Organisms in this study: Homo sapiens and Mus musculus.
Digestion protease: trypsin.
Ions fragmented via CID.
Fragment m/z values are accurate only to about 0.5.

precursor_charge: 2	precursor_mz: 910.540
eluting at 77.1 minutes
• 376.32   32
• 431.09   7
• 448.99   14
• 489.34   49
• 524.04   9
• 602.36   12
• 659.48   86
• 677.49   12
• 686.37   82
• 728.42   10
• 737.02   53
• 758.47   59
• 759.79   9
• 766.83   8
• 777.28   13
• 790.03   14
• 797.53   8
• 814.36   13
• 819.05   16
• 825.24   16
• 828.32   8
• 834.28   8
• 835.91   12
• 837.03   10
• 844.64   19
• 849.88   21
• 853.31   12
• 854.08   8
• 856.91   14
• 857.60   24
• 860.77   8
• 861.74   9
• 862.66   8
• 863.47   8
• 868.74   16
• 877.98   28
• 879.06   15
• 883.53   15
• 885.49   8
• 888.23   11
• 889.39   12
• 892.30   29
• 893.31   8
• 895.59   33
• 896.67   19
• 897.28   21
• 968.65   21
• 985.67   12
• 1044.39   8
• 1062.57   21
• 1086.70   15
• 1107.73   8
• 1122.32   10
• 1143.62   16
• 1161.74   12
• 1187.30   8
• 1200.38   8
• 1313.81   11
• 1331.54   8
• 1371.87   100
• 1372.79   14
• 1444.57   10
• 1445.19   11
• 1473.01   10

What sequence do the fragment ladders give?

Precursor (2+) at m/z 910.540: neutral mass 1819.065 Da.

Starting from water plus a proton (19.018), the y series reads from the C-terminus:
y1 376.32: +357.30 = K(+229.16)
y2 489.34: +113.02 = L/I
y3 602.36: +113.02 = L/I
y4 659.48: +57.12 = G
y5 758.47: +98.99 = V
y6 857.60: +99.13 = V
y7 985.67: +128.07 = Q
y8 1086.70: +101.03 = T
y ion 1371.87: +285.17 = possibly E + R, or V + W
y ion 1473.01: +101.14 = T
Interval from the last y ion to the full peptide (MH+): 347.06 = residues left unassigned

The b ions, taken from the N-terminus, build up from a proton (1.007):
b ion 1062.57: +1061.56 = residues left unassigned
b ion 1161.74: +99.17 = V

Partial sequence: [347.06]T[285.17]TQVVGLLK(tmt). I and L are not distinguished.

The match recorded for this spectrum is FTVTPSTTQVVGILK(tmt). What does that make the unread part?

347.06: FTV, 347.185 by calculation
285.17: PST, 285.132 by calculation
Calculated mass 1819.066 Da; observed 1819.065 Da.

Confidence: almost certain, 99%
Annotation: 376.32 [y1], 489.34 [y2], 602.36 [y3], 659.48 [y4], 758.47 [y5], 857.60 [y6], 985.67 [y7], 1086.70 [y8], 1371.87 [y11], 686.37 [y11^2], 1473.01 [y12], 737.02 [y12^2], 1062.57 [b10], 1161.74 [b11], 968.65 [y7-NH3], 431.09 [b4-H2O], 1143.62 [b11-H2O], 1313.81 [b13-H2O], 1372.79 [y11+i]